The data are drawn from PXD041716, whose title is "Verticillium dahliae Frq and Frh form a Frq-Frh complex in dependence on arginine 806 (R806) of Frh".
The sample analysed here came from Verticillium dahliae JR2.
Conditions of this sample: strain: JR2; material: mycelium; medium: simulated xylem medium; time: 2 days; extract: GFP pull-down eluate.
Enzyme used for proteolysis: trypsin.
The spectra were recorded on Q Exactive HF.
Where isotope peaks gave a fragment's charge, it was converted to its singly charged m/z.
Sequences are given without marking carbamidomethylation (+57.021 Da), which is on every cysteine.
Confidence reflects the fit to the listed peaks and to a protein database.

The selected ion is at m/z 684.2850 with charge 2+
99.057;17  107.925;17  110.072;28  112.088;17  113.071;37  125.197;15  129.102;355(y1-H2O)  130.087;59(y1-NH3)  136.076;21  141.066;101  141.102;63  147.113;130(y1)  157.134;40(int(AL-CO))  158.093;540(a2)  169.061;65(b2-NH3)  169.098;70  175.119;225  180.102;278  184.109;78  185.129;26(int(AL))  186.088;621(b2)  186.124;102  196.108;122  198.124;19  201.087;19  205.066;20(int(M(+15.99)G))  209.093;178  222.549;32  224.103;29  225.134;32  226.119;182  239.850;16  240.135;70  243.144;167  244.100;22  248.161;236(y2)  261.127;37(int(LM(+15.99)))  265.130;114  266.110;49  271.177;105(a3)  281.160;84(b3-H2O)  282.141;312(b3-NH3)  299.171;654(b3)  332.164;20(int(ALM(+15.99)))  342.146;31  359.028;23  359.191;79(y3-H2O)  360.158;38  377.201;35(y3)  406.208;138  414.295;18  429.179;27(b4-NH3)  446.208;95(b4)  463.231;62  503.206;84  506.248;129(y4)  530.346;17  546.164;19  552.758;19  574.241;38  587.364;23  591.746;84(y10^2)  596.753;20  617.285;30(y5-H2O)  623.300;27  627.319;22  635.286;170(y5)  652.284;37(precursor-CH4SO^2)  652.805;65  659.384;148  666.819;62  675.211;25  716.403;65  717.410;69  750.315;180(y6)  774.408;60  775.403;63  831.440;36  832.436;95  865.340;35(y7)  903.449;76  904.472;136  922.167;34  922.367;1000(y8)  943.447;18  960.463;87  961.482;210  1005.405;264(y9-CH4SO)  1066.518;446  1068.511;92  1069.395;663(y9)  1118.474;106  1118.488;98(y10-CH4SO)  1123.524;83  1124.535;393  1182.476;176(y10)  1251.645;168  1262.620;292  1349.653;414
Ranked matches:
1. NALM(+15.99)GDDEEETK (confidence 99%)
Mods: oxidation on M4 | Monoisotopic mass: 1366.5558 Da | Precursor mass error: -0.3 ppm | Bond coverage: 10 of 11 | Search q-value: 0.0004 | Organism: Verticillium dahliae | Order not shown by the fragments: N1-A2